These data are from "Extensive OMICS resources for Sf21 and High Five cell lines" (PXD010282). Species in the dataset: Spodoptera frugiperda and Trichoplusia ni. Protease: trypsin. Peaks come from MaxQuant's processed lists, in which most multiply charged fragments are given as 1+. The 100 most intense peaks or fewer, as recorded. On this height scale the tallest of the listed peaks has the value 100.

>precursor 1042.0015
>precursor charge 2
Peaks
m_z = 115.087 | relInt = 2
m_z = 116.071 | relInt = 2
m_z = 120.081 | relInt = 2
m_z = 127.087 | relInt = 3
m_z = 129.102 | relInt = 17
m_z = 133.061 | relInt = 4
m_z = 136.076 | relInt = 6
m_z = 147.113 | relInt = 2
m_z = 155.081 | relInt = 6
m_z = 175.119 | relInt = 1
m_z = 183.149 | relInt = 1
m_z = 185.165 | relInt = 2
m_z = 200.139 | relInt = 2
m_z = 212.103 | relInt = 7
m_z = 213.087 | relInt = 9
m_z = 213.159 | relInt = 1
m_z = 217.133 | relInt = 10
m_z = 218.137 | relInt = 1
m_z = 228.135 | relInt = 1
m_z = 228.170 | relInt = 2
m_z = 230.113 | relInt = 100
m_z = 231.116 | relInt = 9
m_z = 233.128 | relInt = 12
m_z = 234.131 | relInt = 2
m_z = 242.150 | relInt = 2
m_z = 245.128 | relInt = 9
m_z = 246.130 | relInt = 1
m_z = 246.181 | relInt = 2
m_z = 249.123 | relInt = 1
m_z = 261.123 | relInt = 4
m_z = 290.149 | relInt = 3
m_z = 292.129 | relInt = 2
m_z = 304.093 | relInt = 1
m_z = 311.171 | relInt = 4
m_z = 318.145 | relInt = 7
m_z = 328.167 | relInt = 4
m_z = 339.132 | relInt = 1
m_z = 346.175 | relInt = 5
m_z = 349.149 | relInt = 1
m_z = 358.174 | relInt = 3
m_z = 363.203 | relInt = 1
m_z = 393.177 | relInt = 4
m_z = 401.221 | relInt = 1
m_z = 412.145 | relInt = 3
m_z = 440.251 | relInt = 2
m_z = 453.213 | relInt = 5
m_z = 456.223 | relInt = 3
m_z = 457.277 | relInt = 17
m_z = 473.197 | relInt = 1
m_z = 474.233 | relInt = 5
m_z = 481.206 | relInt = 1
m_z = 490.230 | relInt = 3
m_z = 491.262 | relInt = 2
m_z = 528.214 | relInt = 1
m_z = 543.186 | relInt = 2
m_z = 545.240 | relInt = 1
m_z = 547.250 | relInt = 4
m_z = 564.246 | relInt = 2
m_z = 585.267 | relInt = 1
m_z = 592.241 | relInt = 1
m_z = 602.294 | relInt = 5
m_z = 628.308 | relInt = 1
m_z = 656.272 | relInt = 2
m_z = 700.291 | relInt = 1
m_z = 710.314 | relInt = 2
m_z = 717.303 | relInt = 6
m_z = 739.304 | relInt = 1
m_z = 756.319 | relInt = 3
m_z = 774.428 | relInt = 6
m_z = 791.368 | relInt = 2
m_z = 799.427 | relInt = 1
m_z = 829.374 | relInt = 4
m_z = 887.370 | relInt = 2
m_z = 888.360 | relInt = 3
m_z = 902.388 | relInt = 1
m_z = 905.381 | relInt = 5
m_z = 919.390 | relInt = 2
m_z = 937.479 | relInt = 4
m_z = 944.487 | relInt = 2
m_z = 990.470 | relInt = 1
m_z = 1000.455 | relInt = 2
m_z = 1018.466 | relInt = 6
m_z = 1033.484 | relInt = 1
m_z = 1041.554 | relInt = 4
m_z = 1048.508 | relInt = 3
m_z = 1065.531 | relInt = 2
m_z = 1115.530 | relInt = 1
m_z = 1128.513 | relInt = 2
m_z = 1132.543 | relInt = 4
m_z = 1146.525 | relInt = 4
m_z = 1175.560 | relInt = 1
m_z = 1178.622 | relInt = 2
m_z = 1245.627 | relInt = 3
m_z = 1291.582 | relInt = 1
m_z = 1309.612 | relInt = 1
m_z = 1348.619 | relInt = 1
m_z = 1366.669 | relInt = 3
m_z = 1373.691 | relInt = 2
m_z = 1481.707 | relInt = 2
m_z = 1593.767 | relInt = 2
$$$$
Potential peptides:
* AAKEM[Oxidation]YEHGLKVENEYR 90%
Modified residues: oxidation on M5 | Molecular formula: C90H139N25O30S | Calculated monoisotopic mass: 2081.9840 Da | Matched intensity: 8% | Observed mass: 2081.988 Da
Annotated peaks: imm(Y) (136.076); b5 (547.250); b10 (1146.525); y7 (937.479); y6-H2O (791.368); b12 (1373.691); b6 (710.314); y4-NH3 (564.246); a2 (115.087); b10-H2O (1128.513); y1 (175.119); prec-NH3++ (1033.484)